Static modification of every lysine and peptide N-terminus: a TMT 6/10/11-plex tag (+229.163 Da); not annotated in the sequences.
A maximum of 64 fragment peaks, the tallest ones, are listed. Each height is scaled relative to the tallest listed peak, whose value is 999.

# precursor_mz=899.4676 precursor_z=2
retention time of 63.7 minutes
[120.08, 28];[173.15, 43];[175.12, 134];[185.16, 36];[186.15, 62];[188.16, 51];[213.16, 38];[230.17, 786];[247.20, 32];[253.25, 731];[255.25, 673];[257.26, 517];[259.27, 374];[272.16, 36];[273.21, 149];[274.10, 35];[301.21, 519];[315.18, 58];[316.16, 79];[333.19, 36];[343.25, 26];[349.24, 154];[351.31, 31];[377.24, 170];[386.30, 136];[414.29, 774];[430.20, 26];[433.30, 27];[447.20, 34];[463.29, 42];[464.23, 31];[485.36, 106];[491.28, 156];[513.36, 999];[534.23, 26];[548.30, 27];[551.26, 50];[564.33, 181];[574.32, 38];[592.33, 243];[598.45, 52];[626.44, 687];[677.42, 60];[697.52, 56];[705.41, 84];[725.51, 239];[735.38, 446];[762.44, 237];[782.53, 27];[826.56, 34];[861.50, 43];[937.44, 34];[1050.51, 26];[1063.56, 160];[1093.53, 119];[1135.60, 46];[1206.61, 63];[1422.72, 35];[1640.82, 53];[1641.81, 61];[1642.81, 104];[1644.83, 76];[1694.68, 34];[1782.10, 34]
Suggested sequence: FNTIGVSDAISMGTR
Match confidence: very likely
Formula: C74[13C]4H129N20[15N]O25S; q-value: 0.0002; Organism: Pisum sativum; Observed mass: 1796.921 Da; Order not fixed by the main ion series: S7-D8, A9-I10, G13-T14
Ion assignments: 175.12 [y1], 333.19 [y3], 464.23 [y4], 551.26 [y5], 735.38 [y7], 937.44 [y9], 1093.53 [y11], 1206.61 [y12], 377.24 [b1], 491.28 [b2], 592.33 [b3], 705.41 [b4], 762.44 [b5], 861.50 [b6], 1063.56 [b8], 315.18 [y3-H2O], 316.16 [y3-NH3], 447.20 [y4-NH3], 534.23 [y5-NH3], 574.32 [b3-H2O], 349.24 [a1], 463.29 [a2], 564.33 [a3], 677.42 [a4], 272.16 [TIG internal], 274.10 [SDA internal], 120.08 [imm F], 230.17 [whole tag]

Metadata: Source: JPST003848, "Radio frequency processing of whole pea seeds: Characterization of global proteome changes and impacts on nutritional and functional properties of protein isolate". In terms of species, the sample is from Lathyrus oleraceus subsp. oleraceus. The sample: material: seed protein isolate. The digest was prepared with trypsin. Acquisition was done on Q Exactive.